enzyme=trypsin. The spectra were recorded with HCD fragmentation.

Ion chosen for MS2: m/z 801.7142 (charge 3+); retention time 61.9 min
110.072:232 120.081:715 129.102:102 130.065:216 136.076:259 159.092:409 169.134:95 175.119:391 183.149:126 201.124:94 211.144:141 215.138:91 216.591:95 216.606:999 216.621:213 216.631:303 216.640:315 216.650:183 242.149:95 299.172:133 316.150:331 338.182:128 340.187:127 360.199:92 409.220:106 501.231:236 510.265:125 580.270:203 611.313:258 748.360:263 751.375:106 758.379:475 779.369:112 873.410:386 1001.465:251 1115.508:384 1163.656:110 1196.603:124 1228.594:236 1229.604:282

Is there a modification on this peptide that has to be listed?
Reportable modification: yes; oxidation on M10.

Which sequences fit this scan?
SDIANILDWM[Oxidation]LNQDFTTAYR [high]

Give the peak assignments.
120.081 (imm F), 136.076 (imm Y), 159.092 (imm W), 175.119 (y1), 299.172 (internal-IAN), 316.150 (b3), 338.182 (y2), 409.220 (y3), 501.231 (b5), 510.265 (y4), 611.313 (y5), 758.379 (y6), 873.410 (y7), 1001.465 (y8), 1115.508 (y9), 1228.594 (y10), 1229.604 (y10 13C)